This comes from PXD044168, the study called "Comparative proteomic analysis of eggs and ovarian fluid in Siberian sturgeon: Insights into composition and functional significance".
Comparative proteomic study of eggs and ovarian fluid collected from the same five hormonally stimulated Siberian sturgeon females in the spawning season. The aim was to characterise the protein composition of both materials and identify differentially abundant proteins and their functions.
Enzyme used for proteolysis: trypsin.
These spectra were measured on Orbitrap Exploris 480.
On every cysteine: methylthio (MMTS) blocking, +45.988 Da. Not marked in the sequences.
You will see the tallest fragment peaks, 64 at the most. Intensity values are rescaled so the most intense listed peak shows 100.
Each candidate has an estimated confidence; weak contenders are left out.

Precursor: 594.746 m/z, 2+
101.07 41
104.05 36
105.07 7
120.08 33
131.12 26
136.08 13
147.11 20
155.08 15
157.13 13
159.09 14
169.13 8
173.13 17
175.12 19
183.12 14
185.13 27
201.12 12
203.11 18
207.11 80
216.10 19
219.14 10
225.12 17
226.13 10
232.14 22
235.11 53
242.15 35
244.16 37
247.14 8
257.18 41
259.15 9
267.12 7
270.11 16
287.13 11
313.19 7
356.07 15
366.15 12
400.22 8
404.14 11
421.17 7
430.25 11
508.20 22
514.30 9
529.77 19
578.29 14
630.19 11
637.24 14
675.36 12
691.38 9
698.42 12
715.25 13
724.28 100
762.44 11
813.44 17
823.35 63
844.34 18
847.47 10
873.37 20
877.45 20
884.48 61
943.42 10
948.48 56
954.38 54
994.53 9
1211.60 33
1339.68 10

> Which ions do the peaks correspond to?
104.05: immonium M
120.08: immonium F
175.12: y1
207.11: a2
235.11: b2
366.15: b3
404.14: y3-17
421.17: y3
508.20: y4
637.24: y5
724.28: y6
823.35: y7
954.38: y8

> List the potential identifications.
  SFMVSESPCR 0.99

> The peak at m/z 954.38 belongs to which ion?
m/z 954.38 corresponds to y8, i.e. the last 8 residues (MVSESPCR), charge 1+.